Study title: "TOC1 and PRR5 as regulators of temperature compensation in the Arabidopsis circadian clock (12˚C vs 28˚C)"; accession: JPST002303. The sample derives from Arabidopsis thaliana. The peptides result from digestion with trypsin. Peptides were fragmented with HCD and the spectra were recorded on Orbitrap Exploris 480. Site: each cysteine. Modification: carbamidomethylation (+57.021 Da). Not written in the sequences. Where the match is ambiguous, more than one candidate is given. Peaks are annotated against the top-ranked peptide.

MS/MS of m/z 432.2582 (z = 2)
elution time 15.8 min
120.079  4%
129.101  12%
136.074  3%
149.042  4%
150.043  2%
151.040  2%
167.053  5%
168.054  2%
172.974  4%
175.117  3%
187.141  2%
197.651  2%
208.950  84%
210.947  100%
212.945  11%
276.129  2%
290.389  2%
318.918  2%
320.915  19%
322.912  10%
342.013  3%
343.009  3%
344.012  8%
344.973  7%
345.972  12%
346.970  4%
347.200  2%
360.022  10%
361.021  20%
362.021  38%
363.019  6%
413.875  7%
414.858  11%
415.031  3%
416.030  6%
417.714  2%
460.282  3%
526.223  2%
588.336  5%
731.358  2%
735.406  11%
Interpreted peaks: 175.117 -> y1, 347.200 -> y3, 460.282 -> y4, 588.336 -> y5, 735.406 -> y6, 120.079 -> immonium F
Peptide candidates: {"KFQLATR": "90%"}
Chemical formula: C39H66N12O10; Mass error: -0.7 ppm; Share of listed intensity explained: 6%; Bonds covered: 5 of 6; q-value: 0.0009; Protein: Geranylgeranyl diphosphate reductase, chloroplastic (CHLP, Q9CA67); Position in protein: 289-295; Protein's organism: Arabidopsis thaliana; Neutral mass: 862.502 Da